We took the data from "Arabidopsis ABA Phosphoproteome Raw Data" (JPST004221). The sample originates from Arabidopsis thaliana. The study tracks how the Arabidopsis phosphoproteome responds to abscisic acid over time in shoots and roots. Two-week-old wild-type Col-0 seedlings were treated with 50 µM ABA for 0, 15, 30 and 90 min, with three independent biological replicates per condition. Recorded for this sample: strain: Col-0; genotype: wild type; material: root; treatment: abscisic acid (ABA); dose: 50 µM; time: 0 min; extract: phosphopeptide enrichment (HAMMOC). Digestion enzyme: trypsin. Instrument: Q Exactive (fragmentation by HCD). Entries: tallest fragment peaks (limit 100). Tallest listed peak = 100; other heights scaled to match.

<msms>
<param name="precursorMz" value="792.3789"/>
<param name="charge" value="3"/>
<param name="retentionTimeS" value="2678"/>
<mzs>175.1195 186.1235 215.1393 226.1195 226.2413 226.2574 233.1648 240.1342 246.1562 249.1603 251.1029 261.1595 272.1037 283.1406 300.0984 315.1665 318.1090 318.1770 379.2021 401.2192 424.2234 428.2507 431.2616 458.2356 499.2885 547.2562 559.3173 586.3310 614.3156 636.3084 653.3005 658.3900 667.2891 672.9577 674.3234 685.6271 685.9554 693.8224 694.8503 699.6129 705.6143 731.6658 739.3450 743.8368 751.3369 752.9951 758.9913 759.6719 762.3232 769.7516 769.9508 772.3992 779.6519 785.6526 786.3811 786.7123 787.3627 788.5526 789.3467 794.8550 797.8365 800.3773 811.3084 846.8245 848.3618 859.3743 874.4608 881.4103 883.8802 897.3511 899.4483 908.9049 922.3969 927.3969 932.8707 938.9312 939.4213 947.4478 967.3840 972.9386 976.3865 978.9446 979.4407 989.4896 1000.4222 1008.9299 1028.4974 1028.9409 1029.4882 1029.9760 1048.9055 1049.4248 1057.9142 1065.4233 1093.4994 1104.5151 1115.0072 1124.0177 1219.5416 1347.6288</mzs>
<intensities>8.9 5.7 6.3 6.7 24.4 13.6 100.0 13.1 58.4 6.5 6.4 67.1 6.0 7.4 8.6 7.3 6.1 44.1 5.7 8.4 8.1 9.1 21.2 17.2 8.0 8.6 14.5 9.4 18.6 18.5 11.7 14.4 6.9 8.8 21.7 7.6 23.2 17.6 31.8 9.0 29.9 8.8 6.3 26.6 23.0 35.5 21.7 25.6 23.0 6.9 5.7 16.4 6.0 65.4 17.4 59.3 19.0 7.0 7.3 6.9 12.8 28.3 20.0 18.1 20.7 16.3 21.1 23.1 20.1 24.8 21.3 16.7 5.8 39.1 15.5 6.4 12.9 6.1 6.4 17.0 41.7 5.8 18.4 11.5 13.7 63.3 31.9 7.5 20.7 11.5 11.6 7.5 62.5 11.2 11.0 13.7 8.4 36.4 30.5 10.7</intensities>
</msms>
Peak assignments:
261.1595: y2
318.1770: y3
431.2616: y4
559.3173: y5
658.3900: y6
874.4608: y8
989.4896: y9
1104.5151: y10
1219.5416: y11
1347.6288: y12
674.3234: y12++
881.4103: y16++
938.9312: y17++
1124.0177: y21++
186.1235: b2
315.1665: b3
428.2507: b4
499.2885: b5
614.3156: b6
800.3773: b8
899.4483: b9
1028.4974: b10
636.3084: b12++
693.8224: b13++
751.3369: b14++
794.8550: b15++
859.3743: b16++
908.9049: b17++
972.9386: b18++
1029.4882: b19++
1115.0072: b21++
786.3811: prec-H2O+++
786.7123: prec-NH3+++
ID: KGELADGEVEKDDDSEVQIGNK - very high, 99%
Formula: C97H159N27O42
Bond coverage: 20 of 21
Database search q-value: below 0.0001
Order taken from the database: G7-E8